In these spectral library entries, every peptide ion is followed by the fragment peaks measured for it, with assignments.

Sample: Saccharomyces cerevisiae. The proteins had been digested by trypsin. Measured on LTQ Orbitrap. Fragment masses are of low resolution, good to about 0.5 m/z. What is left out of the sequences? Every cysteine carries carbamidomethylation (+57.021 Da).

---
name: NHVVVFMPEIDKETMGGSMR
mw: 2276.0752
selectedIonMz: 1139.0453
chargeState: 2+
mz: [351.18, 433.23, 450.20, 482.28, 483.32, 525.40, 532.18, 549.23, 595.31, 596.43, 638.16, 679.29, 680.35, 693.40, 694.43, 696.46, 697.37, 708.50, 709.38, 710.37, 727.86, 728.62, 729.45, 739.36, 761.58, 799.41, 810.51, 811.43, 827.45, 828.50, 829.72, 957.47, 964.30, 974.40, 975.47, 996.48, 997.54, 1013.46, 1014.09, 1082.09, 1094.54, 1095.53, 1111.50, 1112.45, 1113.32, 1117.81, 1120.68, 1121.77, 1122.56, 1224.61, 1281.59, 1353.68, 1432.54, 1433.82, 1450.63, 1451.69, 1581.69, 1582.64, 1728.68, 1729.81, 1827.88, 1828.95, 1926.91, 1927.77]
intensity: [44, 31, 96, 26, 27, 40, 31, 81, 33, 41, 35, 101, 35, 76, 32, 175, 52, 31, 41, 33, 26, 32, 32, 74, 36, 46, 93, 50, 263, 53, 27, 28, 113, 58, 29, 261, 44, 46, 56, 27, 48, 49, 65, 30, 29, 30, 230, 270, 42, 51, 40, 30, 40, 26, 999, 444, 378, 163, 391, 283, 187, 130, 131, 121]
annotation: ["b3", null, "y4 or b4", null, null, null, "b5-NH3", "b5", null, null, "y6", "b6-NH3", "b6-NH3+i", null, null, "b6", "b6+i", null, null, null, null, null, null, "y7", null, "a7", "b7-NH3", "b7-NH3+i", "b7", "b7+i", null, null, "y17(2+)", null, null, "y9", "y9+i", "y18(2+)", null, "y19(2+)", "y10-NH3", null, "y10", "y10+i", null, null, null, null, null, "y11", "b11", "y12", null, null, "y13", "y13+i", "y14", "y14+i", "y15", "y15+i", "y16 or b16", null, "y17", "y17+i"]
P(correct): 0.99